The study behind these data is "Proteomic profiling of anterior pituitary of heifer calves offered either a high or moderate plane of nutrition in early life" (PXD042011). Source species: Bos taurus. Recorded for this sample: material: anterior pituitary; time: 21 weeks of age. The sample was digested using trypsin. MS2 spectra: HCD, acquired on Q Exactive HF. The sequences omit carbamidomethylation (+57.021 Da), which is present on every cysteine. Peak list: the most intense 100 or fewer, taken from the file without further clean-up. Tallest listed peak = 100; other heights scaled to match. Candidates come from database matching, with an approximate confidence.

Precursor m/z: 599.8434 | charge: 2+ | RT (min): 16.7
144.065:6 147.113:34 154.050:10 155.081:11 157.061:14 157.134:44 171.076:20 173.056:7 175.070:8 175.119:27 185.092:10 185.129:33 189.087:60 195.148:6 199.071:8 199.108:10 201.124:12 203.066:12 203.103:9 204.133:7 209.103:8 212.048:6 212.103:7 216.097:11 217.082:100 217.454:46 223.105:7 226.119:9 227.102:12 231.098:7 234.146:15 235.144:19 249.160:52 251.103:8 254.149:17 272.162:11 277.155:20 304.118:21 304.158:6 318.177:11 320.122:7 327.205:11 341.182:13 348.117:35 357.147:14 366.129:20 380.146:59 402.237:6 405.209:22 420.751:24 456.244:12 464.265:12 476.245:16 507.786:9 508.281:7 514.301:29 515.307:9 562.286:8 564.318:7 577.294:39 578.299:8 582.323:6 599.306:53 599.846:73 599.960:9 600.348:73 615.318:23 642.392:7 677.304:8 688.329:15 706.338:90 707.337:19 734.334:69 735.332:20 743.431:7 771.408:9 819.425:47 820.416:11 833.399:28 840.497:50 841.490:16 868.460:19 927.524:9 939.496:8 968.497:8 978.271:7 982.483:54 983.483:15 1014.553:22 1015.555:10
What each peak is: 175.119 y1, 304.158 y2, 514.301 y4, 642.392 y5, 743.431 y6, 840.497 y7, 420.751 y7^2, 927.524 y8, 464.265 y8^2, 1014.553 y9, 507.786 y9^2, 564.318 y10^2, 185.129 b2, 272.162 b3, 456.244 b5, 254.149 b3-18, 341.182 b4-18, 157.134 a2, 327.205 int. PTK, 515.307 y4 iso1, 1015.555 y9 iso1
Putative peptide: ALSSPTKPIER 99%
Calculated mass: 1197.6717 Da
Mass error: +0.4 ppm
Matched intensity: 20%
Bonds covered: 9 of 10
Measured neutral mass: 1197.672 Da
Likely co-fragmented peptide: SEYIETASGNK, 2+, precursor 599.78. Ions: 147.113 y1, 217.082 b2, 318.177 y3, 380.146 b3, 405.209 y4, 476.245 y5, 577.294 y6, 706.338 y7, 982.483 y9